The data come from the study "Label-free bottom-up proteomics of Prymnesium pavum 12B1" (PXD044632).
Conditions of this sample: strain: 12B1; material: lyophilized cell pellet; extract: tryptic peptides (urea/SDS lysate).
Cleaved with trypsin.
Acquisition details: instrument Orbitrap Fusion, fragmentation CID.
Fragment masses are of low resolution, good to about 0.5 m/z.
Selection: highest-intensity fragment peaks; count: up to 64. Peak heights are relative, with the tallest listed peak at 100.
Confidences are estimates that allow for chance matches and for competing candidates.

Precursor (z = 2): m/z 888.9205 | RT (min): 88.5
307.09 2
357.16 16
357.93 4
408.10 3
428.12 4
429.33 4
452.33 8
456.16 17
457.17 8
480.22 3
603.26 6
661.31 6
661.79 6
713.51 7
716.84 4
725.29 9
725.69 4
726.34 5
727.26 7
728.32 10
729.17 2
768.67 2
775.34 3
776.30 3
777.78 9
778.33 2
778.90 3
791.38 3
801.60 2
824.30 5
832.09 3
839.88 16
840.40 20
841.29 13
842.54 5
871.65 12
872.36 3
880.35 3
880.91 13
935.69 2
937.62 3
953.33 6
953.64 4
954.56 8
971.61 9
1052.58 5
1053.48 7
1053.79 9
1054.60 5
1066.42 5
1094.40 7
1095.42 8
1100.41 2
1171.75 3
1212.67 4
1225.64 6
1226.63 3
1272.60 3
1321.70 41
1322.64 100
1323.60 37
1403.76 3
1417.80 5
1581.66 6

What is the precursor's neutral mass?
Multiplying (m/z − 1.00728) by 2 gives a neutral mass of 1775.826 Da.

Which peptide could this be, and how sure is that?
VPMQPGDVLLC[Carbamidomethyl]DNYR
Estimated confidence: firm

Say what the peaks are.
428.12 -> a4+ | 452.33 -> y3+ | 456.16 -> b4+ | 661.31 -> y11++ | 725.29 -> b7+ | 727.26 -> y5+ | 824.30 -> b8+ | 839.88 -> y14++ | 840.40 -> y6+ | 841.29 -> y6+ isotope | 880.91 -> p-NH3++ | 1052.58 -> y8+ | 1321.70 -> y11+